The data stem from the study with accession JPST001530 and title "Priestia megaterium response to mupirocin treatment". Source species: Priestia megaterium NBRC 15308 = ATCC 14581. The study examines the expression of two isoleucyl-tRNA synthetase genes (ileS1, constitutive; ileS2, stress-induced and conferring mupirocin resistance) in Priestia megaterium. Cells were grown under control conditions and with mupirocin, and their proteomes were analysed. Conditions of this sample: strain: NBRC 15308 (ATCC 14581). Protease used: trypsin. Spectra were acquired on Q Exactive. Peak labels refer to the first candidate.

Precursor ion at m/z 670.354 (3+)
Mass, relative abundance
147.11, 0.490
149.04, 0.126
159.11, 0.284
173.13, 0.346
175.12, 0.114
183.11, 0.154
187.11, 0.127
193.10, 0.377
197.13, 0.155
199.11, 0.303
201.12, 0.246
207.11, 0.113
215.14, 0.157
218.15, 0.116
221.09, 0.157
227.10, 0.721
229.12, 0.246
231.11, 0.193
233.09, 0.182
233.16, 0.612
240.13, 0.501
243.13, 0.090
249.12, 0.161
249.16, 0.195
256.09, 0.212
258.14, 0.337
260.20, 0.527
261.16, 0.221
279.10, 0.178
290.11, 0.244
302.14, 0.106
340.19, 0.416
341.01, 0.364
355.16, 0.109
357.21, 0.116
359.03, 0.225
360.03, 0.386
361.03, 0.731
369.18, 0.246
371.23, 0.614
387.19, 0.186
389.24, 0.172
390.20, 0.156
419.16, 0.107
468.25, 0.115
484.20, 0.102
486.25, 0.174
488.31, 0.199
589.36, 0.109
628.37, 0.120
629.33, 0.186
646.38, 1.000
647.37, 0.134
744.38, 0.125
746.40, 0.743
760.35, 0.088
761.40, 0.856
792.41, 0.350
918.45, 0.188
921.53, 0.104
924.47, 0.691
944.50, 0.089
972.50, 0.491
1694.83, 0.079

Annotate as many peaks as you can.
147.11 = y1; 173.13 = internal-TV-CO; 183.11 = internal-TV-H2O; 197.13 = internal-VP; 199.11 = internal-PE-CO; 201.12 = internal-TV; 215.14 = internal-EI-CO; 227.10 = internal-PE; 229.12 = internal-EV; 233.16 = a2; 240.13 = internal-EK-H2O; 243.13 = internal-EI; 258.14 = internal-EK; 260.20 = y2; 261.16 = b2; 279.10 = internal-YD; 340.19 = internal-PEI; 357.21 = internal-KEV; 369.18 = internal-EKE-H2O; 371.23 = y3-H2O; 387.19 = internal-EKE; 389.24 = y3; 390.20 = b3; 486.25 = internal-EKEV; 488.31 = y4; 589.36 = y5; 628.37 = y6-H2O; 629.33 = b5-H2O; 646.38 = y6; 744.38 = y7-NH3; 746.40 = b6; 761.40 = y7; 924.47 = y8; 972.50 = b8

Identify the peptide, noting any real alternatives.
LFEKEVPEIYDGTVELK
Reliability: near certain

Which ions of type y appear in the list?
y1, y2, y3, y4, y5, y6, y7 and y8.

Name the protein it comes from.
Transcription termination/antitermination protein NusA (nusA, A0A0B6AQV5), residues 207 to 223.